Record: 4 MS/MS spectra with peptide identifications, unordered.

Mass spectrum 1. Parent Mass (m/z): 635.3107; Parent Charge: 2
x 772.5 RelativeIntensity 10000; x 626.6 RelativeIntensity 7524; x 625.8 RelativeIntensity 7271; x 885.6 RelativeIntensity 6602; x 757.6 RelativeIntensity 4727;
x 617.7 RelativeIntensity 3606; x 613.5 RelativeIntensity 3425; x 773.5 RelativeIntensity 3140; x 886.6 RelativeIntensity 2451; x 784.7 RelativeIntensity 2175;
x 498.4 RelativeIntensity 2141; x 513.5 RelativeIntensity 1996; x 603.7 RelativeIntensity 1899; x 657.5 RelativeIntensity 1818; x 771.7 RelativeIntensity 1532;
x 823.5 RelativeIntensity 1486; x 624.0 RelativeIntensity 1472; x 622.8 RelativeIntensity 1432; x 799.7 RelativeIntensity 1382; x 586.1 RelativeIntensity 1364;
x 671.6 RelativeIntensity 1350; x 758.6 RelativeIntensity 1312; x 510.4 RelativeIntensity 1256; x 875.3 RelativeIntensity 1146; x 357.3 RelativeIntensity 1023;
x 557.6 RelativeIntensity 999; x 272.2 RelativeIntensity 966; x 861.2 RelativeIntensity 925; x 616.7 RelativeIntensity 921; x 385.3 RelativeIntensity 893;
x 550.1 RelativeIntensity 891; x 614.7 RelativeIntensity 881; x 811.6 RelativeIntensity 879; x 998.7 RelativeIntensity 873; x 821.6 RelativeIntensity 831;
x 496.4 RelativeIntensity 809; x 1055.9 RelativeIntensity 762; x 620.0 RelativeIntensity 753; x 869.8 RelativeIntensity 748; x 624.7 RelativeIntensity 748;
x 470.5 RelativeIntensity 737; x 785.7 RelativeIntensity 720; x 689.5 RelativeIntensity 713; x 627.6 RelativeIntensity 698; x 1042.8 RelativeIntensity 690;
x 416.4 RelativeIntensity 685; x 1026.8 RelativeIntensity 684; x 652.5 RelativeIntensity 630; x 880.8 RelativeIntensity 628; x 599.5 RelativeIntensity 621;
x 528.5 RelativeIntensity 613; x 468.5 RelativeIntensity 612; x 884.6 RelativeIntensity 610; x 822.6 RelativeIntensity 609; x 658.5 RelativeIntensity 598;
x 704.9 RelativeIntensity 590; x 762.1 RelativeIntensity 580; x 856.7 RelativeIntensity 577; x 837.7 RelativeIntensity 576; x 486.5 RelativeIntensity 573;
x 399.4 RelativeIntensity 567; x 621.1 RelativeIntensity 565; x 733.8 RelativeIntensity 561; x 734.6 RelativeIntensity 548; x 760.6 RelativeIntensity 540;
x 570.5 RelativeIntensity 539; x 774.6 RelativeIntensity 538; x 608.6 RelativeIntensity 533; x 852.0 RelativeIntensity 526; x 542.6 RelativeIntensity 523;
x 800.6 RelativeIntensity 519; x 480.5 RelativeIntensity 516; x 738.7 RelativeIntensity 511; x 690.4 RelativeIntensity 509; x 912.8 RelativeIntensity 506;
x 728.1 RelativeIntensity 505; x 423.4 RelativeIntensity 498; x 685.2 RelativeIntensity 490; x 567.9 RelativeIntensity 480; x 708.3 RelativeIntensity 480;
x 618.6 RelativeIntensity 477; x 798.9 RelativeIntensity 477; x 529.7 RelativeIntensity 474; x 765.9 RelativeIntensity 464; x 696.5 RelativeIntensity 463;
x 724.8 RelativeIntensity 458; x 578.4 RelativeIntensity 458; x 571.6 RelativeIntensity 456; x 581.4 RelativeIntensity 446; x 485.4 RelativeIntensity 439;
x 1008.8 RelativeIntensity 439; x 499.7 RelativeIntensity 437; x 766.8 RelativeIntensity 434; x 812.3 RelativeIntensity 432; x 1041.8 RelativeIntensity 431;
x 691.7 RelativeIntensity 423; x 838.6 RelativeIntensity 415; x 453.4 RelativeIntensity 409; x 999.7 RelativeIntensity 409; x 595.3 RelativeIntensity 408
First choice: VGDLLDM(ox)STFR [0.99]
Modified residues: oxidation on M7; Protein: Adenylosuccinate synthetase, chloroplastic (PURA, D8RGZ6); Taxon: Selaginella moellendorffii; Residues the ladder does not order: T9-R11
Explained peaks:
m/z 772.5: y6
m/z 626.6: precursor-H2O 2+
m/z 885.6: y7
m/z 613.5: b6
m/z 773.5: y6 13C
m/z 886.6: y7 13C
m/z 498.4: b5
m/z 657.5: y5
m/z 586.1: y10 2+
m/z 510.4: y4
m/z 357.3: a4
m/z 557.6: y9 2+
m/z 272.2: b3
m/z 385.3: b4
m/z 998.7: y8
m/z 658.5: y5 13C
m/z 760.6: b7
m/z 480.5: b5-H2O
m/z 423.4: y3
m/z 999.7: y8 13C

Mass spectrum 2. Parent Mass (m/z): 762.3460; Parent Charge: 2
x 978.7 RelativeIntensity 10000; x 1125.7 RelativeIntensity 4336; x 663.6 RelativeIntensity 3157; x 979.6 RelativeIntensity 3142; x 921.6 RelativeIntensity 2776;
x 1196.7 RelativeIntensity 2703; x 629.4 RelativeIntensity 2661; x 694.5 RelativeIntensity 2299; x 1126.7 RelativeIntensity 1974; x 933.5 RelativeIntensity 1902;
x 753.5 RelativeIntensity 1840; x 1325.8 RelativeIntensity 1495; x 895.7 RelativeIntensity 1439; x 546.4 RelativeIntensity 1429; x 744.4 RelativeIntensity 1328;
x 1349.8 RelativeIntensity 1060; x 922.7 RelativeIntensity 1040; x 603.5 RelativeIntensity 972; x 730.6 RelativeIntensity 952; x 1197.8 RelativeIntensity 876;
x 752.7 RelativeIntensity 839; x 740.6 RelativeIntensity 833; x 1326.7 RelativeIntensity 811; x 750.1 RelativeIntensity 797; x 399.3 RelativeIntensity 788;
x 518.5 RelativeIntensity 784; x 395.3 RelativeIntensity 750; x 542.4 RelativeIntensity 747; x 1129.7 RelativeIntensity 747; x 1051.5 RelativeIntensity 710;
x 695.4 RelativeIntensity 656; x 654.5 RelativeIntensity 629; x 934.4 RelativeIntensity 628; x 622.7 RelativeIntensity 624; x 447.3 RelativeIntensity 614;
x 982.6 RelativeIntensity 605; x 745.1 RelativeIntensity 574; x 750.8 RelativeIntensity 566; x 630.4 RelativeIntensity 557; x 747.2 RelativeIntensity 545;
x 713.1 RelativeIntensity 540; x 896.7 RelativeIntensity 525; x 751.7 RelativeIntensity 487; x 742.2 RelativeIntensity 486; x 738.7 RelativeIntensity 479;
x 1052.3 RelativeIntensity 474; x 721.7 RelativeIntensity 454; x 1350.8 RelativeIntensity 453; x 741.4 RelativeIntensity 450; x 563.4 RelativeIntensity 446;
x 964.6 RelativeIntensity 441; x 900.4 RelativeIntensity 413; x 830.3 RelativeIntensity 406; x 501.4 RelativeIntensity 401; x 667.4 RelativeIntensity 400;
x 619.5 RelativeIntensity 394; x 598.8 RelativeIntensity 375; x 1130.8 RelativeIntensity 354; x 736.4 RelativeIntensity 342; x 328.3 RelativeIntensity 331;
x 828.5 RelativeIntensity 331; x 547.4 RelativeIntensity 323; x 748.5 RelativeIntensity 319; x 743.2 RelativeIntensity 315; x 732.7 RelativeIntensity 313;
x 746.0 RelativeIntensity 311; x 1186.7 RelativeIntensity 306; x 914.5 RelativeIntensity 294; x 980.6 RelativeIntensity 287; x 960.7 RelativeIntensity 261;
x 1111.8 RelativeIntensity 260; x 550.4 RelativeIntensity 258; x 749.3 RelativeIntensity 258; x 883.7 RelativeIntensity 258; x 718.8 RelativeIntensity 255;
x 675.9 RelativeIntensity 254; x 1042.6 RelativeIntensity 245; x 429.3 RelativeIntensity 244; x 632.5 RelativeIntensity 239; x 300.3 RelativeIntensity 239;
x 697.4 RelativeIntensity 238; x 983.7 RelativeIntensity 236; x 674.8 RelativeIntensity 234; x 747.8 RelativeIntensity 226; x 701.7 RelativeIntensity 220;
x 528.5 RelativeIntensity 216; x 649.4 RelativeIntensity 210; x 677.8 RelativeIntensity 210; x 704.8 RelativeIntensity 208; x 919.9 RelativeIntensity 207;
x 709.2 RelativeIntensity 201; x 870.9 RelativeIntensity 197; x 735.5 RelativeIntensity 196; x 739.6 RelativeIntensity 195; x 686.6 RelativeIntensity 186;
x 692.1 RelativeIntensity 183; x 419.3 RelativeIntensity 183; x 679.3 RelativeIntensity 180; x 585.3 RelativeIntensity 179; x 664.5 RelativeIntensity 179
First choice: VVEAFGYESM(ox)GYR [0.99]
Modified residues: oxidation on M10; Residues the ladder does not order: Y7-E8
Explained peaks:
m/z 978.7: y8
m/z 1125.7: y9
m/z 663.6: y11 2+
m/z 979.6: y8 13C
m/z 921.6: y7
m/z 1196.7: y10
m/z 629.4: y5
m/z 1126.7: y9 13C
m/z 753.5: precursor-H2O 2+
m/z 1325.8: y11
m/z 895.7: b8
m/z 546.4: b5
m/z 1349.8: b12
m/z 922.7: y7 13C
m/z 603.5: b6
m/z 1197.8: y10 13C
m/z 740.6: y6-H2O
m/z 1326.7: y11 13C
m/z 518.5: a5
m/z 542.4: y4
m/z 1129.7: b10
m/z 982.6: b9
m/z 630.4: y5 13C
m/z 896.7: b8 13C
m/z 1350.8: b12 13C
m/z 964.6: b9-H2O
m/z 1130.8: b10 13C
m/z 547.4: b5 13C
m/z 748.5: b7-H2O
m/z 1186.7: b11
m/z 960.7: y8-H2O
m/z 300.3: a3
m/z 983.7: b9 13C
m/z 528.5: b5-H2O

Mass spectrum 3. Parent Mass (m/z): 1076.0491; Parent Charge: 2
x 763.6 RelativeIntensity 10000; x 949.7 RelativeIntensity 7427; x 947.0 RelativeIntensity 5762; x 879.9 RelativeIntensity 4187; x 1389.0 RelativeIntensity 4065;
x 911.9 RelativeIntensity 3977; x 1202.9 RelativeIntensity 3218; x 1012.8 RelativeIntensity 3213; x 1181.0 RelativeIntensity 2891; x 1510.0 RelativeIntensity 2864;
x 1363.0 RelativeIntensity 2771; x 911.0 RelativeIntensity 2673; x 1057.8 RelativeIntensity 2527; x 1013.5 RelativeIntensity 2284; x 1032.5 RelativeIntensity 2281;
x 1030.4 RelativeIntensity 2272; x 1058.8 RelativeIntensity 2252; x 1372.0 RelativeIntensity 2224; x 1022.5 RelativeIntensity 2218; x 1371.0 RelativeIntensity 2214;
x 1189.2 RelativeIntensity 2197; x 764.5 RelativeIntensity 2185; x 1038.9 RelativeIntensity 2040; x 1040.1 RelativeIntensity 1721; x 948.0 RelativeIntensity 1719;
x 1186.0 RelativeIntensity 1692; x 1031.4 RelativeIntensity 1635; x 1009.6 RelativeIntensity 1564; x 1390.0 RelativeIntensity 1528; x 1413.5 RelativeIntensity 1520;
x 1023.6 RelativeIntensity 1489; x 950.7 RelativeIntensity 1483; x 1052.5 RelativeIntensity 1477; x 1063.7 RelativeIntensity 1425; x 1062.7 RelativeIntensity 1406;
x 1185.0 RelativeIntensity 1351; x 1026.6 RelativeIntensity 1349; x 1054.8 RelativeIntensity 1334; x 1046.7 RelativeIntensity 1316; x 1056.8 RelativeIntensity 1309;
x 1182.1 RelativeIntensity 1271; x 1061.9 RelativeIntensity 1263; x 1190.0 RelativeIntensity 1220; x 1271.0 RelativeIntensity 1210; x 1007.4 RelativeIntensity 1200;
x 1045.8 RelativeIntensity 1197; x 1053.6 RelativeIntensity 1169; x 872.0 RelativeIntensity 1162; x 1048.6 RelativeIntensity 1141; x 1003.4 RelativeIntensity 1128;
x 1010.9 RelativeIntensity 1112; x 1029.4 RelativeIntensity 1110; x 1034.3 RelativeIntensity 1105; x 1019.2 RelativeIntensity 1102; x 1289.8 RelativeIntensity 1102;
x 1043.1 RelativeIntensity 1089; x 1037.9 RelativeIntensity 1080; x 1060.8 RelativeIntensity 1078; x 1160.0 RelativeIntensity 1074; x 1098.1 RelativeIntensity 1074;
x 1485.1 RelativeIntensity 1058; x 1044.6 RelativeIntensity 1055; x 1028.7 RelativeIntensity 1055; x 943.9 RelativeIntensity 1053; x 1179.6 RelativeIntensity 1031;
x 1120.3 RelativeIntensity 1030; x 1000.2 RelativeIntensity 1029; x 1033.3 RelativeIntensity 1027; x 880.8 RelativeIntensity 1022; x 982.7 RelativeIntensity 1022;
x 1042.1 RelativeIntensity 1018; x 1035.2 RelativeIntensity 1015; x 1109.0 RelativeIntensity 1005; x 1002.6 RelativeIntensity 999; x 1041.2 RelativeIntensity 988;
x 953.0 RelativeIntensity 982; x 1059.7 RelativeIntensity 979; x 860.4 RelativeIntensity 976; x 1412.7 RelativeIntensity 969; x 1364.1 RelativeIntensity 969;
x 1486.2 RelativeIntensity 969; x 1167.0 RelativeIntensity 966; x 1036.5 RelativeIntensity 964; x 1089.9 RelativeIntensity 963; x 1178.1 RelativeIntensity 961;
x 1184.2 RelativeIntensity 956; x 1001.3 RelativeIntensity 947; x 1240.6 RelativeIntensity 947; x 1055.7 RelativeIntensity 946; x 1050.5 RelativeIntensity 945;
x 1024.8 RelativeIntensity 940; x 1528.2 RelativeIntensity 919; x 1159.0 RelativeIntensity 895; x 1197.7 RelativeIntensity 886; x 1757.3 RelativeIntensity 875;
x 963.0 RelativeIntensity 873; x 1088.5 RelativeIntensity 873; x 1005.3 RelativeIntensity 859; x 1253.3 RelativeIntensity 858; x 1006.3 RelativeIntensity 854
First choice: VLATSAVFGNEIWPAAEYGR [0.90]
Modified residues: none; Residues the ladder does not order: V1-V7, G9-E11, P14-R20
Explained peaks:
m/z 763.6: y7
m/z 949.7: y8
m/z 1389.0: b13
m/z 1202.9: b12
m/z 1510.0: y13
m/z 1363.0: y12
m/z 1371.0: b13-H2O
m/z 764.5: y7 13C
m/z 1390.0: b13 13C
m/z 950.7: y8 13C
m/z 1062.7: y9
m/z 1364.1: y12 13C
m/z 1089.9: b11

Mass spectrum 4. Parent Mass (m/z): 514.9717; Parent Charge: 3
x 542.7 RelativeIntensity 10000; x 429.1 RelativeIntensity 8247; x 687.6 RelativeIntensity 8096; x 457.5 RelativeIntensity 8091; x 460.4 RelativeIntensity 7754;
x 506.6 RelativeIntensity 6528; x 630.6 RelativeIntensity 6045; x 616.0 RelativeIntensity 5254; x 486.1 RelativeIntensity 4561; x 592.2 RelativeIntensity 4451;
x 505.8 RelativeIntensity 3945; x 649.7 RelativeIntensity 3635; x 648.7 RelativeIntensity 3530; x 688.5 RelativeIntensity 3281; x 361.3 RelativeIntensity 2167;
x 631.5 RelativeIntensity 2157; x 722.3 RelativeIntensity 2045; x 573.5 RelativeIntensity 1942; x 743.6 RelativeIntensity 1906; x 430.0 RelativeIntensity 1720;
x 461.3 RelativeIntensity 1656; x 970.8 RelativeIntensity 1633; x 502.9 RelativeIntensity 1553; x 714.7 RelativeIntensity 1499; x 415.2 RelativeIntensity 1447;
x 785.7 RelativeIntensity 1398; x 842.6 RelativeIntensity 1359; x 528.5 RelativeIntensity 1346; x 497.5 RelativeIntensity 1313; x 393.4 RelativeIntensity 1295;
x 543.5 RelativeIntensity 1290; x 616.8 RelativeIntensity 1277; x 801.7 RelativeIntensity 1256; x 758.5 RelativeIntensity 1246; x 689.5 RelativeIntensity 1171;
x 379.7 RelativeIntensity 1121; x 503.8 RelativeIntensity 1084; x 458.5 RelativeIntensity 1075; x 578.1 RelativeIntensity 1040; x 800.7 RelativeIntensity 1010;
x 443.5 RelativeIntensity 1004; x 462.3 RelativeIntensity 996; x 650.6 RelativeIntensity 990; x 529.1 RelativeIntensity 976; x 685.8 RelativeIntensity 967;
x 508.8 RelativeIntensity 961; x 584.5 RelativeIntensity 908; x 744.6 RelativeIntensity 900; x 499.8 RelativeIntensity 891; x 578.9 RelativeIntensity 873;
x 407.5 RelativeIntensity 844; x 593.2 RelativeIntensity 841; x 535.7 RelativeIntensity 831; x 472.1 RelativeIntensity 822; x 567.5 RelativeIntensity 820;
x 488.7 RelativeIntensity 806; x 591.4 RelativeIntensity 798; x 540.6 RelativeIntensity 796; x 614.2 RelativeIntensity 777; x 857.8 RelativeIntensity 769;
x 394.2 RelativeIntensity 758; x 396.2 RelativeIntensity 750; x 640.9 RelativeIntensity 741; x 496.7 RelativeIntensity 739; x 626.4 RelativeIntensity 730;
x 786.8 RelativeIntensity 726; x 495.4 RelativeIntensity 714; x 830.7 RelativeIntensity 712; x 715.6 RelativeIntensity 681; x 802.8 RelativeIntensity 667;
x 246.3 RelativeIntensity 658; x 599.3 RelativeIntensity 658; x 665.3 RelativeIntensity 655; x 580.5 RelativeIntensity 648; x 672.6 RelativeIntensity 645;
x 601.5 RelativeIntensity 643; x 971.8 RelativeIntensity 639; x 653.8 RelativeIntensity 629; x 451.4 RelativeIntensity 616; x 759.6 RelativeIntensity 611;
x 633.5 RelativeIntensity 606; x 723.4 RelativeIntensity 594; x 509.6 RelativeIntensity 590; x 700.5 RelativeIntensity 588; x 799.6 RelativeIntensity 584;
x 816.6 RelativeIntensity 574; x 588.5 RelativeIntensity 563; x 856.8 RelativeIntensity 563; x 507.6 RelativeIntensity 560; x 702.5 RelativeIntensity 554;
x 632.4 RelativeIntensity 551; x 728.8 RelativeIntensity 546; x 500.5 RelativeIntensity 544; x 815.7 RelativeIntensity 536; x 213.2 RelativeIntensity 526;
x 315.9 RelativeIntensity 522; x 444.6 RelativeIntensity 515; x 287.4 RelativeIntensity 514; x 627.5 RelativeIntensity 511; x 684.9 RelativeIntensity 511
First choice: YKIPVIAAGGIVDAR [0.99]
Modified residues: none; Residues the ladder does not order: Y1-V5, A14-R15
Explained peaks:
m/z 542.7: b11 2+
m/z 429.1: b8 2+
m/z 687.6: y7
m/z 457.5: b9 2+
m/z 460.4: y4
m/z 630.6: y6
m/z 486.1: b10 2+
m/z 592.2: b12 2+
m/z 649.7: b13 2+
m/z 688.5: y7 13C
m/z 361.3: y3
m/z 631.5: y6 13C
m/z 573.5: y5
m/z 461.3: y4 13C
m/z 970.8: b10
m/z 714.7: b6
m/z 785.7: b7
m/z 393.4: b7 2+
m/z 758.5: y8
m/z 472.1: y10 2+
m/z 786.8: b7 13C
m/z 715.6: b6 13C
m/z 246.3: y2
m/z 601.5: b5
m/z 971.8: b10 13C
m/z 759.6: y8 13C
m/z 856.8: b8

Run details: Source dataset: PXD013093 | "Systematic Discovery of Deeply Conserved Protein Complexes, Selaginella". Material from Selaginella moellendorffii was analysed. Proteolysis was carried out with trypsin. Acquired on Orbitrap Fusion Lumos. Low-resolution MS/MS; allow 0.5 m/z on fragment masses.